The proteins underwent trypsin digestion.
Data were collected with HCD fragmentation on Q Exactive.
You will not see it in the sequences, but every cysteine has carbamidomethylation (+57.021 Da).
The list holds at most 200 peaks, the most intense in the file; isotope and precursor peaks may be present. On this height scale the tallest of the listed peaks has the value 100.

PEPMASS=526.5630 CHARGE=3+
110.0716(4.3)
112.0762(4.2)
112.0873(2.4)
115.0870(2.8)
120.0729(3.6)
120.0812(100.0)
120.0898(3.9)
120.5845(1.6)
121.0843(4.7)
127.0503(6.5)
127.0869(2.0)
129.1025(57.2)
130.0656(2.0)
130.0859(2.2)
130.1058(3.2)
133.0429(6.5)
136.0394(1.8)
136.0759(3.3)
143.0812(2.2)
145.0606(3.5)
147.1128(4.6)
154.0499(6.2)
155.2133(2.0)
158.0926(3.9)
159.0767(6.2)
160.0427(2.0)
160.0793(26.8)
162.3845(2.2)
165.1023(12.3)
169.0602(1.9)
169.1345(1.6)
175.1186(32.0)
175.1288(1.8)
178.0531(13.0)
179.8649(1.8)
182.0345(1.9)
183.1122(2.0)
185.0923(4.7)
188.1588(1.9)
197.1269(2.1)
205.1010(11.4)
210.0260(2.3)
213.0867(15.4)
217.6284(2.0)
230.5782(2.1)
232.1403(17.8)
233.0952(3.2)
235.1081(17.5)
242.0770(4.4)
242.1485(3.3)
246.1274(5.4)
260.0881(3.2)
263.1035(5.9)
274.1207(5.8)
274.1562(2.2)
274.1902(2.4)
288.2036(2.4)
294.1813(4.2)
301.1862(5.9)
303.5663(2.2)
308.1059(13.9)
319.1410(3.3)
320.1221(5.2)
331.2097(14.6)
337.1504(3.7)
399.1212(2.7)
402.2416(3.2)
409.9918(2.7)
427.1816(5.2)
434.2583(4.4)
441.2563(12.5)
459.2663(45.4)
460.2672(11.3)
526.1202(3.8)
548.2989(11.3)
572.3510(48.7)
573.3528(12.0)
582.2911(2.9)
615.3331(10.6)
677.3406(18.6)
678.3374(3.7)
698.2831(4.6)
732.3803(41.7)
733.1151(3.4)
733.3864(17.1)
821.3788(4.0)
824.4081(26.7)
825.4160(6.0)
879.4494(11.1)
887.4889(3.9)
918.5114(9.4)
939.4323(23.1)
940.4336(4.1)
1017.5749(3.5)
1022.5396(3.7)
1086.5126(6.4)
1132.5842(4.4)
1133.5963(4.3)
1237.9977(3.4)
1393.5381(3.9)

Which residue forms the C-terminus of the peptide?
Arginine (R).

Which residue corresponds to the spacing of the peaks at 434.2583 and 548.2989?
Here the gap is 114.0406, a match for asparagine (N) with its residue mass of 114.0429.

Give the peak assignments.
ion	m/z
y1 +R	175.1186
y3 +MK	434.2583
y3^2	217.6284
y4 +N	548.2989
y5 +E	677.3406
y6 +F	824.4081
y7 +D	939.4323
y8 +F	1086.5126
b2 +MT	233.0952
y1-NH3	158.0926
a2	205.1010
GSD-H2O internal	242.0770
GSD internal	260.0881
R-NH3 immonium	112.0873
F immonium	120.0812
F immonium iso1	121.0843
y6 iso1	825.4160
y7 iso1	940.4336

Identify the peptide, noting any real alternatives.
MTGSDFDFENMKR, 0.99

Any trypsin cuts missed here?
Uncut after K12; total 1.

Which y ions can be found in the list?
y1, y3, y4, y5, y6, y7 and y8.